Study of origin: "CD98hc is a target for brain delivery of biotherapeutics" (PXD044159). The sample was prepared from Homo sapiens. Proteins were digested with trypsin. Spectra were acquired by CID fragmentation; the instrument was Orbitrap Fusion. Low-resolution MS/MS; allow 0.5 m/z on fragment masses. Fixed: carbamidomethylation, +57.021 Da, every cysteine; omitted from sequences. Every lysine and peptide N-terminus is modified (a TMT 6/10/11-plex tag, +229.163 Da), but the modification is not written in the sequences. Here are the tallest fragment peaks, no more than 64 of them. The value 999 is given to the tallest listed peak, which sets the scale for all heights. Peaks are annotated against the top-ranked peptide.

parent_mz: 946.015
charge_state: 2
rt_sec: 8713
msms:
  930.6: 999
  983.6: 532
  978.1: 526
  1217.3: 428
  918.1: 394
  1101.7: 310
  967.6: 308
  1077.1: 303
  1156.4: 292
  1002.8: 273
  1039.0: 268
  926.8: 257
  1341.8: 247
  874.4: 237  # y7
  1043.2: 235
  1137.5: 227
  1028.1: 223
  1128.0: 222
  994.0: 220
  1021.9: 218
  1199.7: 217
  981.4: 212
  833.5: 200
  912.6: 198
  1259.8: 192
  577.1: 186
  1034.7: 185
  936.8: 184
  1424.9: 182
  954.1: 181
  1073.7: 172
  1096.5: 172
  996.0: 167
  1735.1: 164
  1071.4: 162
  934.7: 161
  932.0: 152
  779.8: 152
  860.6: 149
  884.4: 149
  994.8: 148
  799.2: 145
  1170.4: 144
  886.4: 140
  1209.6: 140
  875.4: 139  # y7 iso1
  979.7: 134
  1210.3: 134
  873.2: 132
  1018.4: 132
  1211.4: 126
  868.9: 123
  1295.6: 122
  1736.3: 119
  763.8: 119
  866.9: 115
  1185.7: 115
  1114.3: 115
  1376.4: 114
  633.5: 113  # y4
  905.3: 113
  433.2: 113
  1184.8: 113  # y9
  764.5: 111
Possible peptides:
1. TGGMMYFGLAGVTK (strong)
Modified residues: only the fixed ones
Theoretical neutral mass: 1890.0149 Da
Explained intensity: 5%
Cleavages seen: 3 of 13
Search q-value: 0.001
Order not shown by the fragments: T1-M5, Y6-F7, G8-A10, G11-K14